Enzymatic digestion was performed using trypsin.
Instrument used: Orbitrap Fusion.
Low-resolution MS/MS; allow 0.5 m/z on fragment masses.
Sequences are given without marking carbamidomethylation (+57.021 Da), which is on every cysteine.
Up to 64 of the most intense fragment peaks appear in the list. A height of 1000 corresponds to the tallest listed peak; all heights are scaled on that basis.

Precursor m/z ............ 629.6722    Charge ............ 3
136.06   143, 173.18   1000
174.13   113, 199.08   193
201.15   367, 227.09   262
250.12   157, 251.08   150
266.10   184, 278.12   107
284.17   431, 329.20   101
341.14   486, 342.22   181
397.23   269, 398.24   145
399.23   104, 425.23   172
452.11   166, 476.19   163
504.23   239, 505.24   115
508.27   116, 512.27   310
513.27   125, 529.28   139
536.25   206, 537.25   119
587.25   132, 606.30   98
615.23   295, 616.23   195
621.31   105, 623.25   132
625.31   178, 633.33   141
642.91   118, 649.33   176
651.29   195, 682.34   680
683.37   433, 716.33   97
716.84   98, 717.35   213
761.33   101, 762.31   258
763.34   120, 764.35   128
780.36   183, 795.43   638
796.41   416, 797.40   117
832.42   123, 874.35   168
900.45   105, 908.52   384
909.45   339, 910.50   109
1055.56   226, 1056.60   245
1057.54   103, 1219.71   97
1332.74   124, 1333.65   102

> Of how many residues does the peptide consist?
It contains 16 residues.

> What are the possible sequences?
SLQPENYFLLGIDLHK [secure, 99%]

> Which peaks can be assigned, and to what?
136.06: imm Y, 173.18: a2, 199.08: y3^2, 201.15: b2, 266.10: y2-H2O, 284.17: y2, 329.20: b3, 397.23: y3, 512.27: y4, 513.27: y4+i, 625.31: y5, 651.29: b6-H2O, 682.34: y6, 780.36: y13^2, 795.43: y7, 796.41: y7+i, 832.42: b7, 900.45: y15^2, 908.52: y8, 1055.56: y9, 1332.74: y11, 1333.65: y11+i

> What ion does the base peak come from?
The ion a2 gives the peak at m/z 173.18; it corresponds to the first 2 residues (SL), charge 1+, minus CO.

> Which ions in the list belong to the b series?
b2, b3 and b7.

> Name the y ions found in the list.
y2, y3, y4, y5, y6, y7, y8, y9, y11, y13 and y15.